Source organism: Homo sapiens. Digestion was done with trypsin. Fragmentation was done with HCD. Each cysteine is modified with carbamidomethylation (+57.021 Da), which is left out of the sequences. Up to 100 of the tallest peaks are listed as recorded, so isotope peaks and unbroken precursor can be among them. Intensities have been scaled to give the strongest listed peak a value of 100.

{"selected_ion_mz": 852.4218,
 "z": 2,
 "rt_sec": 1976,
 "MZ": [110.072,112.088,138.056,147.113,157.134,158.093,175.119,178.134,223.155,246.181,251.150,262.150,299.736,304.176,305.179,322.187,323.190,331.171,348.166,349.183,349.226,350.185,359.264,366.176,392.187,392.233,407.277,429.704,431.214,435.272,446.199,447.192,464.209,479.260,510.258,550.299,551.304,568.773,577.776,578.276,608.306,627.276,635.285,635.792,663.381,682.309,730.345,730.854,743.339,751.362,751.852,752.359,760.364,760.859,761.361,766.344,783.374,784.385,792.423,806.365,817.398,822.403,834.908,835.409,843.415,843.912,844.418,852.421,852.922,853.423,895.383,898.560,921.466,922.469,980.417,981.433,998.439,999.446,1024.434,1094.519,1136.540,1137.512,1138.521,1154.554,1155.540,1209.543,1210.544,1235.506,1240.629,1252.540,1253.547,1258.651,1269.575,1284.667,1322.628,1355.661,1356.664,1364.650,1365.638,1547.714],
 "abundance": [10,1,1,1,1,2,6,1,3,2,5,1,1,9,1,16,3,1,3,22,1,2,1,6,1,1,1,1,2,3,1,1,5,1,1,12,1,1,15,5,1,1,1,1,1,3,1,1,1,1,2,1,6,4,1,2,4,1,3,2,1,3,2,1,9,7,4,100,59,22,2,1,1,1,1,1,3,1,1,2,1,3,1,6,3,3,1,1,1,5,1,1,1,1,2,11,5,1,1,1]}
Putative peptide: AIHLDLEEYRN[Deamidated]SSR (0.99)
Mods: deamidation on N11; Molecular formula: C72H114N22O26; Bonds covered: 11 of 13; Species: Homo sapiens; Neutral mass: 1702.829 Da; Stretches of unproven order: A1-I2, Y9-R10
Ions assigned: 110.072 [immonium H], 112.088 [immonium R-NH3], 157.134 [a2], 158.093 [y1-NH3], 175.119 [y1], 223.155 [IH-CO internal], 251.150 [IH internal], 262.150 [y2], 304.176 [b3-H2O], 305.179 [b3-H2O isotope], 322.187 [b3], 323.190 [b3 isotope], 331.171 [y3-H2O], 349.183 [y3], 350.185 [y3 isotope], 366.176 [HLD internal], 407.277 [a4], 435.272 [b4], 446.199 [y4-H2O], 464.209 [y4], 479.260 [IHLD internal], 550.299 [b5], 551.304 [b5 isotope], 568.773 [y9-H2O++], 577.776 [y9++], 578.276 [y9++ isotope], 635.285 [y10++], 635.792 [y10++ isotope], 663.381 [b6], 751.362 [y12-H2O++], 751.852 [y12-NH3++], 752.359 [y12-NH3++ isotope], 760.364 [y12++], 766.344 [y6-NH3], 783.374 [y6], 792.423 [b7], 843.415 [precursor-H2O++], 843.912 [precursor-H2O++ isotope], 844.418 [precursor-H2O++ 2nd isotope], 852.421 [precursor++], 852.922 [precursor++ isotope], 853.423 [precursor++ 2nd isotope], 895.383 [y7-NH3], 921.466 [b8], 922.469 [b8 isotope], 1024.434 [y8-NH3], 1136.540 [y9-H2O], 1137.512 [y9-NH3], 1138.521 [y9-NH3 isotope], 1154.554 [y9], 1240.629 [b10], 1252.540 [y10-NH3], 1253.547 [y10-NH3 isotope], 1269.575 [y10], 1355.661 [b11], 1356.664 [b11 isotope], 1364.650 [y11-H2O], 1365.638 [y11-NH3]